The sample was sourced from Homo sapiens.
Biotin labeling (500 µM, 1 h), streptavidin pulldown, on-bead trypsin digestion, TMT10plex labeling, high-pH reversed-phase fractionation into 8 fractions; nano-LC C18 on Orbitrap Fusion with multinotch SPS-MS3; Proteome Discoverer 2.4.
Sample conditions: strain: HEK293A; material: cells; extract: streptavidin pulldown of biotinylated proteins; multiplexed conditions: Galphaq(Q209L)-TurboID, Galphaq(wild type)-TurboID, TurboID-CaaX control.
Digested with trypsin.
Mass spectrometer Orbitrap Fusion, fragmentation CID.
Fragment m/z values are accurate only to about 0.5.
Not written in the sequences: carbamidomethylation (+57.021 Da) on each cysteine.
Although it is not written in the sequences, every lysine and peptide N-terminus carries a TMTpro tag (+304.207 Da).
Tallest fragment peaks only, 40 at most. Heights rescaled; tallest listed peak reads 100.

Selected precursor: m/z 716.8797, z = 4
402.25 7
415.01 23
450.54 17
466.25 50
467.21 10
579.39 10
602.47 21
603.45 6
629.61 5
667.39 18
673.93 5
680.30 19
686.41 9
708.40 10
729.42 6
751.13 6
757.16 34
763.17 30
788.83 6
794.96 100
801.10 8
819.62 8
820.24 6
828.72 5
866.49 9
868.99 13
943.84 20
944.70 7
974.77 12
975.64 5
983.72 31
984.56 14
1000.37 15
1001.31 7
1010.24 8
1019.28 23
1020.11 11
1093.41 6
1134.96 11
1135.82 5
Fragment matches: {"y4+": 466.25, "y5+ +L": 579.39, "y6+ +T": 680.30, "y8+ +GE": 866.49, "y18++": 983.72, "y19++ +A": 1019.28, "b3+ +LIA": 602.47, "b5+ +LL": 828.72, "b5++": 415.01, "b6++ +A": 450.54, "b15++": 943.84, "b16++ +L": 1000.37, "b18++ +GE": 1093.41, "y4+ M+1": 467.21, "b3+ M+1": 603.45}
Candidates, best first:
1. LIALLAN[Deamidated]GEFHSGEQLGETLGM[Oxidation]SR 0.45
2. LIALLANGEFHSGEQ[Deamidated]LGETLGM[Oxidation]SR 0.15
3. LIALLANGEFHSGEQLGETLGM[Oxidation]SR with an M+1 precursor 0.10